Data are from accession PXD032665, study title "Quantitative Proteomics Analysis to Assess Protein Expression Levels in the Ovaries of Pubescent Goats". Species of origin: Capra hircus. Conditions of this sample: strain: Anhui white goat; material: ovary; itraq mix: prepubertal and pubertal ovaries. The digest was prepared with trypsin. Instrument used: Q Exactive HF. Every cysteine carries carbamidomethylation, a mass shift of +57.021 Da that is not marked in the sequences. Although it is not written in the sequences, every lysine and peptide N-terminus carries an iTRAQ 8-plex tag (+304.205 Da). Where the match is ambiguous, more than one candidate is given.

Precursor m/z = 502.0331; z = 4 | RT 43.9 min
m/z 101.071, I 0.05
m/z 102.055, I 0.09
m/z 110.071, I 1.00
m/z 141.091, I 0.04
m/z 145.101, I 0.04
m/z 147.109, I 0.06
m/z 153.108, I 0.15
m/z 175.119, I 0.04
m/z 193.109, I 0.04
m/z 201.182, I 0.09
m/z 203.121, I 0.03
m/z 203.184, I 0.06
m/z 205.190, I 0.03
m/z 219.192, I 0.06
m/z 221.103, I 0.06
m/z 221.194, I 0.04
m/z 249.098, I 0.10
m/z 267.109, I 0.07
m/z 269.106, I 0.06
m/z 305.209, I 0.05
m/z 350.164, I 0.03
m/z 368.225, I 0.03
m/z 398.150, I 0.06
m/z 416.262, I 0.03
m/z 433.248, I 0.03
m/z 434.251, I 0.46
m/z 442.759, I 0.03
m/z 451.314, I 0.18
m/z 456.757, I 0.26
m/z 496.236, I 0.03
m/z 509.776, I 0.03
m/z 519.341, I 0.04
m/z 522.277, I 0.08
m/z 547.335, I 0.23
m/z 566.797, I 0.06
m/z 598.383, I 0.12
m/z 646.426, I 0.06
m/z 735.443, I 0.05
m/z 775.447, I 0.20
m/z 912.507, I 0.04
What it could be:
- EIVEHMVQHFK - very high
Mass error: -2.2 ppm | Bond coverage: 8 of 10
Peak labels: H immonium (110.071), b1 (434.251), b5++ (456.757), b2 (547.335), b4 (775.447), y1 (451.314), y2 (598.383), internal EH-H2O (249.098), E immonium (102.055), b6++ (522.277), internal EH (267.109), internal HM (269.106), internal EHM (398.150), y3 (735.443), Q immonium (101.071), a2 (519.341), b5 (912.507), y3++ (368.225), internal HMVQ (496.236)